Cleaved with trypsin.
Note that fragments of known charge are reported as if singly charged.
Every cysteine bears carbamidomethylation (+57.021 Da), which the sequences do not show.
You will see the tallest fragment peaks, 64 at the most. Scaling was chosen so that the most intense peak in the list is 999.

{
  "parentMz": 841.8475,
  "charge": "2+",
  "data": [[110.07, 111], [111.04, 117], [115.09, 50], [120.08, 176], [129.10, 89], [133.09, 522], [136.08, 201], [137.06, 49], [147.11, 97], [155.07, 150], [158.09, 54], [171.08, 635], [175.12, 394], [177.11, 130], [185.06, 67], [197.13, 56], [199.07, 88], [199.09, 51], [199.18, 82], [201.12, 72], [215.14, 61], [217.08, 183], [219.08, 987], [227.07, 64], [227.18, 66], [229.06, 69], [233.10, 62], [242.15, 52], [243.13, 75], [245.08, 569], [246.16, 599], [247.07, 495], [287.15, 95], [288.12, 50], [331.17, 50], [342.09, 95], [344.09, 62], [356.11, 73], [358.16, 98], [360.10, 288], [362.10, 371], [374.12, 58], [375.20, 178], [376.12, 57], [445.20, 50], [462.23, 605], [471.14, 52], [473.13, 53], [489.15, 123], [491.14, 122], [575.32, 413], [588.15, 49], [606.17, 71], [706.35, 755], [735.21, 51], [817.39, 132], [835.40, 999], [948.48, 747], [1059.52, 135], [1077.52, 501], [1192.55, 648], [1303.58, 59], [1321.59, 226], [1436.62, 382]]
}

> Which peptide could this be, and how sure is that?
{"DMDEDELEMLSEAR": 0.99}

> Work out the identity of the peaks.
835.40 [y7] | 219.08 [a2] | 706.35 [y6] | 948.48 [y8] | 1192.55 [y10] | 462.23 [y4] | 246.16 [y2] | 245.08 [internal-DE] | 1077.52 [y9] | 247.07 [b2] | 575.32 [y5] | 175.12 [y1] | 1436.62 [y12] | 362.10 [b3] | 360.10 [internal-DED] | 1321.59 [y11] | 217.08 [internal-SE] | 375.20 [y3] | 1059.52 [y9-18] | 817.39 [y7-18] | 489.15 [internal-DEDE] | 491.14 [b4] | 358.16 [internal-DEL] | 342.09 [internal-DED-18] | 199.07 [internal-SE-18] | 243.13 [internal-EL] | 356.11 [internal-EDE-18] | 201.12 [internal-LS] | 606.17 [b5] | 229.06 [b2-18] | 227.07 [internal-DE-18] | 344.09 [b3-18] | 215.14 [internal-EL-28] | 1303.58 [y11-18] | 374.12 [internal-EDE] | 376.12 [internal-MDE] | 158.09 [y1-17] | 473.13 [b4-18] | 735.21 [b6] | 445.20 [y4-17] | 288.12 [internal-SEA]

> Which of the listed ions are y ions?
y1, y2, y3, y4, y5, y6, y7, y8, y9, y10, y11 and y12.